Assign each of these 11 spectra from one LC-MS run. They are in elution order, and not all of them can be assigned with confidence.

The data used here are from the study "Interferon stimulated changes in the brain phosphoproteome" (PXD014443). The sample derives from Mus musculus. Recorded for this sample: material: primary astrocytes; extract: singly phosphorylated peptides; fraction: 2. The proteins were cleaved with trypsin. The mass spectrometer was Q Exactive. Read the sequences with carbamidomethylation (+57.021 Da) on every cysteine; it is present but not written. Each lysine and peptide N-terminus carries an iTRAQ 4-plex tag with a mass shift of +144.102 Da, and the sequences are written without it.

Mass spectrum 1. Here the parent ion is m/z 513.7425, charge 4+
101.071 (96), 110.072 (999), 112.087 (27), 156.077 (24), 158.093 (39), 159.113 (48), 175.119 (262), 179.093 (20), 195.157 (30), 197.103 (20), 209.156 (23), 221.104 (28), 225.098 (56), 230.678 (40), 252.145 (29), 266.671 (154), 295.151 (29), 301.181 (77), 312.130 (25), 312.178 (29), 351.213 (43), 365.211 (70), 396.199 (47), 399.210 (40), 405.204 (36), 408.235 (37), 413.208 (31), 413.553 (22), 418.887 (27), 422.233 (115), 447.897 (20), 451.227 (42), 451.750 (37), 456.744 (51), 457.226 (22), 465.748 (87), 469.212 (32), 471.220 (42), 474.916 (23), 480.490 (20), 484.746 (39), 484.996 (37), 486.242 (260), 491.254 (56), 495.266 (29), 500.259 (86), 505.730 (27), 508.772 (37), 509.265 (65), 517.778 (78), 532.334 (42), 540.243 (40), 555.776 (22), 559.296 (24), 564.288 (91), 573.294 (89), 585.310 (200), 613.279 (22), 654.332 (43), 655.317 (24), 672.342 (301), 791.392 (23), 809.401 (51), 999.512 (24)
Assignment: KDS[Phospho]QNSSQHSVSSHR
Confidence: almost certain
PTMs: phosphorylation on S3
Intensity explained: 74%
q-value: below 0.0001
Fragment assignments: y1 175.119, y2 312.178, y3 399.210, y4 486.242, y5 585.310, y6 672.342, y7 809.401, y7²⁺ 405.204, b1²⁺ 209.156, b2 532.334, b2²⁺ 266.671, b5²⁺ 471.220, y1-NH3 158.093, y2-NH3 295.151, y4-NH3 469.212, y6-H2O 654.332, y6-NH3 655.317, y7-H2O 791.392, y7-H2O²⁺ 396.199, b3-H3PO4²⁺ 301.181, b4-H3PO4²⁺ 365.211, b5-H3PO4²⁺ 422.233, b6-H3PO4²⁺ 465.748, b6-H2O²⁺ 505.730, b7-H3PO4²⁺ 509.265, b8-H3PO4²⁺ 573.294, internal HS-CO 197.103, internal HS 225.098, internal SSH 312.130, Imm-Q 101.071, Imm-H 110.072, Imm-R-NH3 112.087

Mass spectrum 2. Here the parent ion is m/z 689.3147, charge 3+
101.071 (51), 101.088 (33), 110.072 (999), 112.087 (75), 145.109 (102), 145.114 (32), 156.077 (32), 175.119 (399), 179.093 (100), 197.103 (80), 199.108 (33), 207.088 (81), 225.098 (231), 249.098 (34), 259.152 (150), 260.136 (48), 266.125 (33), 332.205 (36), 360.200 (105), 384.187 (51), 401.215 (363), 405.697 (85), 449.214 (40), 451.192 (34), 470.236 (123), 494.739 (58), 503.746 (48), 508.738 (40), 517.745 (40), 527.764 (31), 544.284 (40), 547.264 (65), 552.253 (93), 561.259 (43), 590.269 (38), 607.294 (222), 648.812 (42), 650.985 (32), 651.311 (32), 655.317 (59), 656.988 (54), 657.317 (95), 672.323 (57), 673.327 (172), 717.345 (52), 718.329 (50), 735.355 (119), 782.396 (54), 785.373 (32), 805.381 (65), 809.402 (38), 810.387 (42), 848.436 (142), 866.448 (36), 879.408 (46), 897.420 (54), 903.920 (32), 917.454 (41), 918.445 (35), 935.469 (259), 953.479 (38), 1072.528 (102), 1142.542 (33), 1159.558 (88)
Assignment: NTPSQHSHSIQHS[Phospho]PER
Confidence: almost certain
PTMs: phosphorylation on S13
Intensity explained: 71%
Fragment assignments: y1 175.119, y3 401.215, b1 259.152, b2 360.200, b4 544.284, b6 809.402, y3-NH3 384.187, y4-H3PO4 470.236, y5-H3PO4 607.294, y6-H3PO4 735.355, y7-H3PO4 848.436, y8-H3PO4 935.469, y9-H3PO4 1072.528, y10-H3PO4 1159.558, y11-H3PO4²⁺ 648.812, b5-NH3 655.317, b7-NH3 879.408, b8-NH3²⁺ 508.738, b9-NH3²⁺ 552.253, b15-H3PO4²⁺ 897.420, a2 332.205, internal HS-CO 197.103, internal TP 199.108, internal HS-H2O 207.088, internal HS 225.098, internal QH 266.125, Imm-Q 101.071, Imm-H 110.072, Imm-R-NH3 112.087, cleaved tag 145.109

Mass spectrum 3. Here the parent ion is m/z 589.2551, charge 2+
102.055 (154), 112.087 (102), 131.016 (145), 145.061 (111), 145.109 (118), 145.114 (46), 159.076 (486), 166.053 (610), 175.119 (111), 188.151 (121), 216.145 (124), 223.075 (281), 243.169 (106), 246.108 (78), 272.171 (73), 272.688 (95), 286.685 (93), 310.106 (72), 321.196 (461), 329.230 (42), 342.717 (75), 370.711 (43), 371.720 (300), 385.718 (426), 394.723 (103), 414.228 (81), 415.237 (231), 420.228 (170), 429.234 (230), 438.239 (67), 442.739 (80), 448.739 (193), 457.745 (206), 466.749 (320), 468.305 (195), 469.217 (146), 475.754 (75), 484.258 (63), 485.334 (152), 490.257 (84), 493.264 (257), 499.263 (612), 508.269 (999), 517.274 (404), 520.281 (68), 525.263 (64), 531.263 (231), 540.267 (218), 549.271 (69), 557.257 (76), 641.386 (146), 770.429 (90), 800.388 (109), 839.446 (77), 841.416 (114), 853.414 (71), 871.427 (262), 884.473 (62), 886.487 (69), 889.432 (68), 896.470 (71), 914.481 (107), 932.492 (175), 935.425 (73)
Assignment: ALRSS[Phospho]ESGM[Oxidation]
Confidence: almost certain
PTMs: phosphorylation on S5 and oxidation on M9
Intensity explained: 42%
Fragment assignments: y1 166.053, y2 223.075, y3 310.106, b1 216.145, b2 329.230, b3 485.334, b4²⁺ 286.685, y2-CH4SO 159.076, y3-CH4SO 246.108, b3-NH3 468.305, b5-H3PO4 641.386, b5-H3PO4²⁺ 321.196, b6-H3PO4 770.429, b6-H3PO4²⁺ 385.718, b7-H3PO4²⁺ 429.234, b7-H2O²⁺ 469.217, b8-H3PO4 914.481, b8-H3PO4²⁺ 457.745, a1 188.151, precursor-H3PO4²⁺ 540.267, precursor-CH4SO²⁺ 557.257, Imm-E 102.055, Imm-R-NH3 112.087, cleaved tag 145.109

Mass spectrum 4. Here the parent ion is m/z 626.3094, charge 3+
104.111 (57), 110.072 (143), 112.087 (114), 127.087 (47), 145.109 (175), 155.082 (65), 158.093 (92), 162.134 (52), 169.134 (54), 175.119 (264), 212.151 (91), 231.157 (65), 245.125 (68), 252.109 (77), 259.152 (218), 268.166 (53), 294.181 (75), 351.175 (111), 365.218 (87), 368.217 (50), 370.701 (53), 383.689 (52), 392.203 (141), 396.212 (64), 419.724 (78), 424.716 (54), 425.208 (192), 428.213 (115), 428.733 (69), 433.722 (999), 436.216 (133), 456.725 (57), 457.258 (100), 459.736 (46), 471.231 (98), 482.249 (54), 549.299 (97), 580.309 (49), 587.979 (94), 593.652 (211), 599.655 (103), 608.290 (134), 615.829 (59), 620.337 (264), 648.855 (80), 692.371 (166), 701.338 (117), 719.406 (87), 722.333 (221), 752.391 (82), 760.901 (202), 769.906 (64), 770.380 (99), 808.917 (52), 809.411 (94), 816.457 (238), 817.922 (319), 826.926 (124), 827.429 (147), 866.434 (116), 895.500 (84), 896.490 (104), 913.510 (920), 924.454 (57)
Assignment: NHSGSRT[Phospho]PPVALSSSR
Confidence: almost certain
PTMs: phosphorylation on T7
Intensity explained: 65%
Fragment assignments: y1 175.119, y4 436.216, y5 549.299, y6 620.337, y7 719.406, y8 816.457, y9 913.510, y9²⁺ 457.258, b1 259.152, b2 396.212, b6²⁺ 392.203, y1-NH3 158.093, y2-NH3 245.125, y9-H2O 895.500, y9-NH3 896.490, y13-H3PO4²⁺ 648.855, y14-H3PO4²⁺ 692.371, y15-H3PO4²⁺ 760.901, b6-NH3²⁺ 383.689, b7-H3PO4 866.434, b7-H3PO4²⁺ 433.722, b8-H3PO4²⁺ 482.249, b10-H3PO4²⁺ 580.309, b11-H3PO4²⁺ 615.829, a1 231.157, a2 368.217, precursor-H3PO4³⁺ 593.652, internal PVA 268.166, internal PPV 294.181, internal PPVA 365.218, Imm-H 110.072, Imm-R-NH3 112.087, cleaved tag 145.109

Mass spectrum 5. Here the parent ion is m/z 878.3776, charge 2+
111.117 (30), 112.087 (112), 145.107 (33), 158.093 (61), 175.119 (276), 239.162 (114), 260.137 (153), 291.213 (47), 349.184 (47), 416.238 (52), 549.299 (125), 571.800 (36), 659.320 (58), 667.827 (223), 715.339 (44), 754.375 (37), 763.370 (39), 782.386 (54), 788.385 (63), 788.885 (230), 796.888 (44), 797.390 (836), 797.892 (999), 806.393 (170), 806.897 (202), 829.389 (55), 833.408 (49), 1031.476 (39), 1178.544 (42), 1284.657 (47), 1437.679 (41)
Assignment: DRFSNS[Phospho]M[Oxidation]ESLSSR
Confidence: about even
Also possible: DRFS[Phospho]NSM[Oxidation]ESLSSR [about even]
The doubt is over which residue is modified.
Fragment assignments, assuming the first: y1 175.119, y3 349.184, y5 549.299, b1 260.137, b2 416.238, y1-NH3 158.093, b6-H3PO4 833.408, precursor-H3PO4²⁺ 829.389, Imm-R-NH3 112.087

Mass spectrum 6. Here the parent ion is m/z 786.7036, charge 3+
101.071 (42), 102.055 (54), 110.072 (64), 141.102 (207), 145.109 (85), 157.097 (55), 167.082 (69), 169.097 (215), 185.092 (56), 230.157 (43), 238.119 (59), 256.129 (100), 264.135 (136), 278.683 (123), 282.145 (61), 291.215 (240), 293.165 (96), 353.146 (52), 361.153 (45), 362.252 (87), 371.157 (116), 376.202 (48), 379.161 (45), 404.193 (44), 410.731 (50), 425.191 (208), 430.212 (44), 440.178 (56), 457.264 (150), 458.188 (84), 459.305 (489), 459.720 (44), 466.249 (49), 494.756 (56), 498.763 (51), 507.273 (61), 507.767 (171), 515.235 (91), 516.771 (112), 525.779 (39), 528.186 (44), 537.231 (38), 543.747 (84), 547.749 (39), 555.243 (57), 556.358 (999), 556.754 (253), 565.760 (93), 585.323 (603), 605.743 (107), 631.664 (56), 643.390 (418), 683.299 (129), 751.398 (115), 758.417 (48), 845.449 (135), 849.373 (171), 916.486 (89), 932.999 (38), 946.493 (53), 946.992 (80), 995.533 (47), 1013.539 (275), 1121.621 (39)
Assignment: RSS[Phospho]QPS[Phospho]PTTVPASDSPPAK
Confidence: about even
Also possible: RS[Phospho]SQPS[Phospho]PTTVPASDSPPAK [about even]
The doubt is over which residue is modified.
Fragment assignments, assuming the first: y1 291.215, y2 362.252, y3 459.305, y3²⁺ 230.157, y4 556.358, y4²⁺ 278.683, y5 643.390, y6 758.417, y7 845.449, y8 916.486, y9 1013.539, y9²⁺ 507.273, b3 555.243, b4 683.299, y9-H2O 995.533, y9-NH3²⁺ 498.763, b3-H3PO4 457.264, b3-H2O 537.231, b4-H3PO4 585.323, b4-H3PO4²⁺ 293.165, b6-H3PO4 849.373, b6-H3PO4²⁺ 425.191, internal PA-CO 141.102, internal SP-CO 157.097, internal SP-H2O 167.082, internal PA 169.097, internal SP 185.092, internal PAS-H2O 238.119, internal PAS 256.129, internal SPP-H2O 264.135, internal SPP 282.145, internal PASD 371.157, internal PASDS 458.188, Imm-Q 101.071, cleaved tag 145.109

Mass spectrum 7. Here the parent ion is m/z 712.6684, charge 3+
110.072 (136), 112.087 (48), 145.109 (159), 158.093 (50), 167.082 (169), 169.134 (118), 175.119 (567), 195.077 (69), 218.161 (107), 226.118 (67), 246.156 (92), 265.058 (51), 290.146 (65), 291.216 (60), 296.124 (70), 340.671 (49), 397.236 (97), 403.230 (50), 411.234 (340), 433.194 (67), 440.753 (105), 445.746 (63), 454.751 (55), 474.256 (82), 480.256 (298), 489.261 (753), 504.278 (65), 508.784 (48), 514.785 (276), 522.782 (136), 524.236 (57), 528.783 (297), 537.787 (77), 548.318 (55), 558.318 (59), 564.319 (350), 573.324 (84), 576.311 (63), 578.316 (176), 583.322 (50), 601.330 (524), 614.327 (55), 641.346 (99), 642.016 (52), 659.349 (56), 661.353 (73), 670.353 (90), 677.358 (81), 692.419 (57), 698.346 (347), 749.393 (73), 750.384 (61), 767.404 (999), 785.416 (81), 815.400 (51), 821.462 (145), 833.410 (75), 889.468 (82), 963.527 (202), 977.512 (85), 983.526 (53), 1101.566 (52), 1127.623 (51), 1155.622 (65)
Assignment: TSSKESS[Phospho]PVPS[Phospho]PTLDR
Confidence: more likely than not
Also possible: TSSKES[Phospho]SPVPS[Phospho]PTLDR [less likely]
The doubt is over which residue is modified.
Fragment assignments, assuming the first: y1 175.119, y2 290.146, y3 403.230, y4 504.278, y5 601.330, y7²⁺ 433.194, b1 246.156, b4 692.419, b5 821.462, b5²⁺ 411.234, b6²⁺ 454.751, y1-NH3 158.093, y5-H2O 583.322, y6-H3PO4 670.353, y7-H3PO4 767.404, y9-H3PO4 963.527, b6-H2O²⁺ 445.746, b7-H3PO4 977.512, b7-H3PO4²⁺ 489.261, b8-H3PO4²⁺ 537.787, a1 218.161, internal S[Phospho]P 265.058, internal SSKE 576.311, Imm-R-NH3 112.087, cleaved tag 145.109

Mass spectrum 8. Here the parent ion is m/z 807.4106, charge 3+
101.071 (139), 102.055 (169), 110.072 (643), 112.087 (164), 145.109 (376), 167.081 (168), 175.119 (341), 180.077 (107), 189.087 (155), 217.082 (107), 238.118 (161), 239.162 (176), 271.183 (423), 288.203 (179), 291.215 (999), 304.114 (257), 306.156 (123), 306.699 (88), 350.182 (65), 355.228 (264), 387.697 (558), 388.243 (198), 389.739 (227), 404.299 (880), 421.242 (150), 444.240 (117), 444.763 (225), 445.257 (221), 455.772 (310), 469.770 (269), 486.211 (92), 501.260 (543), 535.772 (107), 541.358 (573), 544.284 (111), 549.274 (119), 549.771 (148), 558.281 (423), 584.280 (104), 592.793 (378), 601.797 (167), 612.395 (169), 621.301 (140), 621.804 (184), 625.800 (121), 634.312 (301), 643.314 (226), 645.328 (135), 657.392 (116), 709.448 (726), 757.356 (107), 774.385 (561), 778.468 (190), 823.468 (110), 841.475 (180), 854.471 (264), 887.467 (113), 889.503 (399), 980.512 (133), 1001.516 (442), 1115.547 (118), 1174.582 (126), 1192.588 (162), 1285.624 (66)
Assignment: SRPSSDLNNSTLQS[Phospho]PAHLK
Confidence: highly likely
PTMs: phosphorylation on S14
Intensity explained: 65%
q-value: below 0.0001
Fragment assignments: y1 291.215, y2 404.299, y3 541.358, y3²⁺ 271.183, y4 612.395, y4²⁺ 306.699, y5 709.448, y5²⁺ 355.228, b2 388.243, b6 774.385, b6²⁺ 387.697, b7 887.467, b7²⁺ 444.240, b8 1001.516, b8²⁺ 501.260, b9 1115.547, b9²⁺ 558.281, b10²⁺ 601.797, y6-H3PO4 778.468, y6-H3PO4²⁺ 389.739, b6-NH3 757.356, b9-H2O²⁺ 549.274, b9-NH3²⁺ 549.771, b10-H2O²⁺ 592.793, b11-H2O 1285.624, b11-H2O²⁺ 643.314, internal ST 189.087, internal PAH 306.156, Imm-Q 101.071, Imm-H 110.072, Imm-R-NH3 112.087, cleaved tag 145.109

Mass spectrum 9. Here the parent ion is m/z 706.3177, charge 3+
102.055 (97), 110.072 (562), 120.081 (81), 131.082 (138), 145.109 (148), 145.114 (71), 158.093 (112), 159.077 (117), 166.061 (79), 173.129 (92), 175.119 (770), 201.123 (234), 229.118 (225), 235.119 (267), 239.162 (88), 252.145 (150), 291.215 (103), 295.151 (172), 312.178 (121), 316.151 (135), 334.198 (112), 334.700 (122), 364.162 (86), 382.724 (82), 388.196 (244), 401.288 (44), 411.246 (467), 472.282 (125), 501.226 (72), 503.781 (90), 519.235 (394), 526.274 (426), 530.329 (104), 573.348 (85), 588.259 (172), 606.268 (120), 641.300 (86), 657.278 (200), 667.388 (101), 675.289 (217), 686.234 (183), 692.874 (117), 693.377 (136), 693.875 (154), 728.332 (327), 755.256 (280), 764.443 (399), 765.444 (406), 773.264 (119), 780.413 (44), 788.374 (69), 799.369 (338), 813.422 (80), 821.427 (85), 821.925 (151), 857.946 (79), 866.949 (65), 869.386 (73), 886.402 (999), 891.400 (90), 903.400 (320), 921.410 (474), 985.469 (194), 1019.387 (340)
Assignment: SSS[Phospho]MSSIDLVSASDDVHR
Confidence: about even
Also possible: SS[Phospho]SMSSIDLVSASDDVHR [less likely]; S[Phospho]SSMSSIDLVSASDDVHR [less likely]
The doubt is over which residue is modified.
Fragment assignments, assuming the first: y1 175.119, y2 312.178, y3 411.246, y4 526.274, y5 641.300, y6 728.332, y7 799.369, y8 886.402, y9 985.469, b8 1019.387, y1-NH3 158.093, y2-NH3 295.151, b3-H3PO4 388.196, b4-H3PO4 519.235, b5-H3PO4 606.268, b5-H2O 686.234, b6-H2O 773.264, b8-H3PO4 921.410, internal SA-CO 131.082, internal SA 159.077, internal SI-CO 173.129, internal SI 201.123, internal ID 229.118, internal SID 316.151, Imm-H 110.072, cleaved tag 145.109

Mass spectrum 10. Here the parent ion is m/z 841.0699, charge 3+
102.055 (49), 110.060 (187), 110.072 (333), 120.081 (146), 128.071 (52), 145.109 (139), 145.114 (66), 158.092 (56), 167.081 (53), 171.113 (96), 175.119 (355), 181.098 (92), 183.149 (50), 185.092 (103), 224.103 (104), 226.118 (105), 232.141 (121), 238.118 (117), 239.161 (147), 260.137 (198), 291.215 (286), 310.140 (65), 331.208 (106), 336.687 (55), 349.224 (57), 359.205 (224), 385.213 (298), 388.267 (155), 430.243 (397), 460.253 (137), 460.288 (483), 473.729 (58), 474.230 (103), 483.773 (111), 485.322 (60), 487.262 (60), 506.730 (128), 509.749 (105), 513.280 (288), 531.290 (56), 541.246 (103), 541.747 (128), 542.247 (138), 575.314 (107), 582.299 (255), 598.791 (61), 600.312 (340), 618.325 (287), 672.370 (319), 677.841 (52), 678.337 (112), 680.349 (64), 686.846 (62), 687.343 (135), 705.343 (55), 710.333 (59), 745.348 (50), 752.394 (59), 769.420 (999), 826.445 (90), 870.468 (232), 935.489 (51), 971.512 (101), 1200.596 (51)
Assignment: DVATSPIS[Phospho]PTENNTTPPDALTR
Confidence: more likely than not
Also possible: DVATSPISPTENNT[Phospho]TPPDALTR [less likely]; DVATS[Phospho]PISPTENNTTPPDALTR [less likely]
The doubt is over which residue is modified.
Fragment assignments, assuming the first: y1 175.119, y4 460.288, y5 575.314, y6 672.370, y6²⁺ 336.687, y7 769.420, y7²⁺ 385.213, y8 870.468, y9 971.512, y11²⁺ 600.312, b1 260.137, b2 359.205, b3 430.243, b4 531.290, b5 618.325, y1-NH3 158.092, y7-NH3 752.394, b4-H2O 513.280, a1 232.141, a2 331.208, internal SP-H2O 167.081, internal VA 171.113, internal SP 185.092, internal PPD 310.140, Imm-E 102.055, cleaved tag 145.109

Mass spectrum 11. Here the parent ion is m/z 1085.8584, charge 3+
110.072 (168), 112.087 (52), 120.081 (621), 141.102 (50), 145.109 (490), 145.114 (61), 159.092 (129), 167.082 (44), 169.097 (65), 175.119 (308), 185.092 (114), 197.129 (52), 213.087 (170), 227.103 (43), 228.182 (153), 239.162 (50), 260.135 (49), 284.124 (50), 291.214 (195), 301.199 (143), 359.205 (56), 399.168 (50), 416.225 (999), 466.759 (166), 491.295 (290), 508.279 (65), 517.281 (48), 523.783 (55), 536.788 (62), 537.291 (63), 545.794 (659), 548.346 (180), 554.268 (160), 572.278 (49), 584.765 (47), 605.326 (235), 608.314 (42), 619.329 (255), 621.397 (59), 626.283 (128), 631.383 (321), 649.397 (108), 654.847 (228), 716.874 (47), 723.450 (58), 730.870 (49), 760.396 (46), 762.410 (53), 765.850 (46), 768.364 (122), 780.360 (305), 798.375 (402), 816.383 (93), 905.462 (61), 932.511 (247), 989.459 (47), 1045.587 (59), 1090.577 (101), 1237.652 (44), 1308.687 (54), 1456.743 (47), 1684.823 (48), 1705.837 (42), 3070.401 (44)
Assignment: MKTPADTGFAFPDWAYKPESS[Phospho]PGSR
Confidence: more likely than not
Also possible: MKTPADTGFAFPDWAYKPES[Phospho]SPGSR [less likely]
The doubt is over which residue is modified.
Fragment assignments, assuming the first: y1 175.119, y4 416.225, b2 548.346, b3 649.397, b6 932.511, b6²⁺ 466.759, b7²⁺ 517.281, b8 1090.577, b8²⁺ 545.794, b9 1237.652, b9²⁺ 619.329, b10 1308.687, b10²⁺ 654.847, y6-H3PO4 572.278, y8-H3PO4 798.375, b3-H2O 631.383, b7-H2O²⁺ 508.279, b8-H2O²⁺ 536.788, a3 621.397, internal PA-CO 141.102, internal PA 169.097, internal PD-CO 185.092, internal PD 213.087, internal PE 227.103, internal PAD 284.124, internal PDW 399.168, internal PDWAYK 905.462, Imm-R-NH3 112.087, Imm-F 120.081, Imm-W 159.092, cleaved tag 145.109, b8-H2O²⁺+i 537.291